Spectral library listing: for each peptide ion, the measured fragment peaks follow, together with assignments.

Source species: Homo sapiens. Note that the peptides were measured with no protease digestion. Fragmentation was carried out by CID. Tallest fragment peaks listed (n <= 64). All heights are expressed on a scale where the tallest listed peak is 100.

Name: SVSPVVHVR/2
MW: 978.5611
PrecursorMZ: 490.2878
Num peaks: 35
145.709 4
151.088 55
151.241 4
152.055 3
159.112 10 a2
159.822 4
178.250 75
178.334 4
188.444 4
263.783 4
274.140 6 b3
274.966 4
353.720 48 y6^2+
378.083 5
388.231 7 y7-18^2+
397.236 100 y7^2+
401.985 6
411.245 16 y3
418.995 16
419.994 49
420.993 20
448.833 5
468.274 6
471.788 17
472.777 6
472.869 6
508.742 5
510.312 6 y4
560.647 5
609.378 5 y5
673.004 4
706.433 29 y6
759.843 5
793.464 32 y7
857.214 7
How sure: 99%